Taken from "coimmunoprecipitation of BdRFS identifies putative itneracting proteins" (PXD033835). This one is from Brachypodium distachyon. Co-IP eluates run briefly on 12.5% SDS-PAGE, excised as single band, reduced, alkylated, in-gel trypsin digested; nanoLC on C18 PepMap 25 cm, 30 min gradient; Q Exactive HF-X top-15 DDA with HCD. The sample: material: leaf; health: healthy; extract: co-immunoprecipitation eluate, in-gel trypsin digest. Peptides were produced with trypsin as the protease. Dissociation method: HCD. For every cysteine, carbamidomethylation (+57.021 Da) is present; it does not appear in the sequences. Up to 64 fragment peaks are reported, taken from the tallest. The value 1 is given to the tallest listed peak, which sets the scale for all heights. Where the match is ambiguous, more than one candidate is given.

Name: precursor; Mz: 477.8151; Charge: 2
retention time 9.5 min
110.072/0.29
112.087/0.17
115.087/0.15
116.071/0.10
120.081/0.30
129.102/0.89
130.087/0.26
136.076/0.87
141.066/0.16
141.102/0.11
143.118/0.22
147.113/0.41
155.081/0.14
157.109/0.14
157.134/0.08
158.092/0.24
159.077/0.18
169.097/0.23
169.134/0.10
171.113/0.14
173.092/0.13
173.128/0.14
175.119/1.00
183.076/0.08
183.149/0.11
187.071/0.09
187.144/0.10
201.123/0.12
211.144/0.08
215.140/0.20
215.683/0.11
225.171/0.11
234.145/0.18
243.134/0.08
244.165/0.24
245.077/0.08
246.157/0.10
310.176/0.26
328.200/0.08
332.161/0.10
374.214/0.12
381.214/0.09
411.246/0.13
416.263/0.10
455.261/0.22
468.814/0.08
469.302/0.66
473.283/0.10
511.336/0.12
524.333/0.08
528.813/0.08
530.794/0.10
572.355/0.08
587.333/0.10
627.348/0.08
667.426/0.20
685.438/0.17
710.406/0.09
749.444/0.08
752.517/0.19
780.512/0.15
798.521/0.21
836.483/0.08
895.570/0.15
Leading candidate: RLLQVGLR, probability 0.99
Modifications: none | Elemental formula: C42H79N15O10 | Bonds covered: 6 of 7 | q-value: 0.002 | From protein: Arginase 1, mitochondrial (LOC100821269, I1IVW5) | Protein's organism: Brachypodium distachyon | Observed mass: 953.616 Da
What each peak is:
112.087 → imm. R-NH3
157.109 → y(1)-H2O
158.092 → y(1)-NH3
175.119 → y(1)
328.200 → y(3)-NH3
468.814 → precursor-H2O++
469.302 → precursor-NH3++
511.336 → b(4)
572.355 → y(5)
667.426 → b(6)
685.438 → y(6)
752.517 → a(7)
780.512 → b(7)
798.521 → y(7)